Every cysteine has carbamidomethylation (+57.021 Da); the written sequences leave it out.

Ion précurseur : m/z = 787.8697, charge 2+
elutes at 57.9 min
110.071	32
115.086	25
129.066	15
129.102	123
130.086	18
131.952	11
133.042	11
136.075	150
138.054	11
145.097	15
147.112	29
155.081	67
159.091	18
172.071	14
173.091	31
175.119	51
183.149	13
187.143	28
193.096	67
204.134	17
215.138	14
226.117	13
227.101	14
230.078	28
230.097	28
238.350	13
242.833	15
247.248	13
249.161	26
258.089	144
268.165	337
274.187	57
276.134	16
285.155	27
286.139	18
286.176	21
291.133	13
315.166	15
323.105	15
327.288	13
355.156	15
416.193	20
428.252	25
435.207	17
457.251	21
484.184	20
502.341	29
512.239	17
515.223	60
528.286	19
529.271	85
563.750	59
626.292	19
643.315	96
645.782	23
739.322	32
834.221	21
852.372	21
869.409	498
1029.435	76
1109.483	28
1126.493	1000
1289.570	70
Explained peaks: y1 +R at 175.119, y4 +PQE at 529.271, y5 +N at 643.315, y7 +PE at 869.409, y7++ at 435.207, y8 +C at 1029.435, y8++ at 515.223, y9 +P at 1126.493, y9++ at 563.750, b2 +AT at 173.091, b3 +L at 286.176, y5-NH3 at 626.292, b2-H2O at 155.081, b3-H2O at 268.165, b5-H2O at 528.286, a2 at 145.097, TL-CO internal at 187.143, TL internal at 215.138, PQ internal at 226.117, PE internal at 227.101, PC-CO internal at 230.097, PC internal at 258.089, PCPE internal at 484.184, immonium C(cam) at 133.042, immonium Y at 136.075
Best candidate: ATLYPCPENPQER
Estimated probability: 99%
Calculated monoisotopic mass: 1573.7195 Da
Share of listed intensity explained: 74%
Bonds covered: 8 of 12
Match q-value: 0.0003
From protein: V-type proton ATPase subunit a (MEDL_43983, A0A8S3TBN6)
Location: 243-255
Protein's organism: Mytilus edulis

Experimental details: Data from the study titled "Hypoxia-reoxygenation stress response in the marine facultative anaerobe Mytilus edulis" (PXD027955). The sample derives from Mytilus edulis. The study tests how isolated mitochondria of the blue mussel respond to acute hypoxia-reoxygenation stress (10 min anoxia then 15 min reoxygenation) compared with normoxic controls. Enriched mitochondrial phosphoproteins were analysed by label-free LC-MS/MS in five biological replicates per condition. Experimental condition: material: digestive gland mitochondria; extract: phosphoprotein enrichment; treatment: hypoxia-reoxygenation (10 min anoxia, 15 min reoxygenation). Peptides were generated by digestion with trypsin. These spectra were measured on Q Exactive.